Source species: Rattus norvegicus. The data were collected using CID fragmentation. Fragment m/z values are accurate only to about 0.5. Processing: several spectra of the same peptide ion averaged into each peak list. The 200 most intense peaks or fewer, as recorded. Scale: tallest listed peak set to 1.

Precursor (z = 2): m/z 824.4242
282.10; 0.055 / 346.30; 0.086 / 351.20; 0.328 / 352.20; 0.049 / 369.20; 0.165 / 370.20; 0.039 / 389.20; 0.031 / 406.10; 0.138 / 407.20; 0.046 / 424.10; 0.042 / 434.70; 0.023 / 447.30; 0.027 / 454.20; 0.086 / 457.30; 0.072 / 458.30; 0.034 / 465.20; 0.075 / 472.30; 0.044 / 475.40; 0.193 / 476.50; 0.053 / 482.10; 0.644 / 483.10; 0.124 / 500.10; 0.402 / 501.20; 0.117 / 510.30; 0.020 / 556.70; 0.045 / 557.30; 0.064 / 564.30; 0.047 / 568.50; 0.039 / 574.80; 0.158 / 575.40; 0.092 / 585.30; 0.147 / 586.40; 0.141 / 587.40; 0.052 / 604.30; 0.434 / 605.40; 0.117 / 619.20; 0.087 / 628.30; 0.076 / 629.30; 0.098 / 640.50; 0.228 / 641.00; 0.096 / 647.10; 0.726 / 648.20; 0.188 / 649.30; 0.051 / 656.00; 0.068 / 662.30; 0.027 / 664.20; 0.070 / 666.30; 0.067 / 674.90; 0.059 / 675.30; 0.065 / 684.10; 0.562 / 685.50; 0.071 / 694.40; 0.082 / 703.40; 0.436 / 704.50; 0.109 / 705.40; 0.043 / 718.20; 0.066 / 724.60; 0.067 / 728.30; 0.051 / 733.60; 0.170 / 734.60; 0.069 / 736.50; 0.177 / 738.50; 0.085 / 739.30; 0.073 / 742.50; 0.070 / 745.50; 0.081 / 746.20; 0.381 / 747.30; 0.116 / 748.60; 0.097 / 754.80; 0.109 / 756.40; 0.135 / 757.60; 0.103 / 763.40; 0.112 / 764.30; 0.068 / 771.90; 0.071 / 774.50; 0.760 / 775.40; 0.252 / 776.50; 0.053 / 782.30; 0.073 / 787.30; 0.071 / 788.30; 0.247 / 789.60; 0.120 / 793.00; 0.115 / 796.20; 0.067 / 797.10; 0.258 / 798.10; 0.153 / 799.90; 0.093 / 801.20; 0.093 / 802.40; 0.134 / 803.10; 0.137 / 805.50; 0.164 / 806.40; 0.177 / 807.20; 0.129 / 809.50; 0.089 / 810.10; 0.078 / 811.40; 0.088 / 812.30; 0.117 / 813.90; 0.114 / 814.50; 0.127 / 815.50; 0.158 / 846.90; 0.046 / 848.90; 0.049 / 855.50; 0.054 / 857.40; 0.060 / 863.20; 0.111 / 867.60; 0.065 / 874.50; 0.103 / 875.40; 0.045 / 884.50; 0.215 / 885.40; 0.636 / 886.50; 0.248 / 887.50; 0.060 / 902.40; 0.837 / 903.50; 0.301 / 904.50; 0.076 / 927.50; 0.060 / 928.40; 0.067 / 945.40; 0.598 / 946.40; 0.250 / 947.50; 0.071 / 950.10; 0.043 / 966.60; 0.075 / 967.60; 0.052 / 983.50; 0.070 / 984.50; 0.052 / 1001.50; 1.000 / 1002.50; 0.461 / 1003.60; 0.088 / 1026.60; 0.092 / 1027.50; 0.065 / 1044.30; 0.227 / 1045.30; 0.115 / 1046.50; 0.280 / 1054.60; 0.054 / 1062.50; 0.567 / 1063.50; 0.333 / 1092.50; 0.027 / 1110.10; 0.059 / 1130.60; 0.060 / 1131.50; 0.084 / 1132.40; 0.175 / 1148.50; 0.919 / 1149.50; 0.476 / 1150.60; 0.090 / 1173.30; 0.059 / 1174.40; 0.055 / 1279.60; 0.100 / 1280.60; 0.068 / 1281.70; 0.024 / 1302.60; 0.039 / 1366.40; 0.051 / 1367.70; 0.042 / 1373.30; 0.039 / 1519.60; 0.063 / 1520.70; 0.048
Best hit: Q(-17.03)AVSMFVQAVEEAKK
Est. probability: 0.99
Alternatives: none in contention
Mods: cyclisation to pyroglutamate on Q1; Formula: C73H118N18O23S; Theoretical neutral mass: 1646.8338 Da; Backbone bonds with an ion: 11 of 14; Species: Rattus norvegicus
Peak labels:
282.10: b3
346.30: y3
351.20: b4-18
369.20: b4
370.20: b4 isotope
457.30: y4-18
472.30: a5
475.40: y4
476.50: y4 isotope
482.10: b5-18
500.10: b5
501.20: b5 isotope
574.80: y10^2+
604.30: y5
605.40: y5 isotope
619.20: a6
629.30: b6-18
640.50: y11^2+
647.10: b6
648.20: b6 isotope
684.10: y12^2+
703.40: y6
704.50: y6 isotope
728.30: b7-18
733.60: y13^2+
746.20: b7
747.30: b7 isotope
756.40: y7-18
774.50: y7
775.40: y7 isotope
815.50: p-18^2+
857.40: b8-17
874.50: b8
875.40: b8 isotope
884.50: y8-18
902.40: y8
903.50: y8 isotope
927.50: b9-18
928.40: b9-17
945.40: b9
946.40: b9 isotope
983.50: y9-18
1001.50: y9
1002.50: y9 isotope
1044.30: b10
1045.30: b10 isotope
1130.60: y10-18
1131.50: y10-17
1148.50: y10
1149.50: y10 isotope
1279.60: y11
1280.60: y11 isotope
1302.60: b12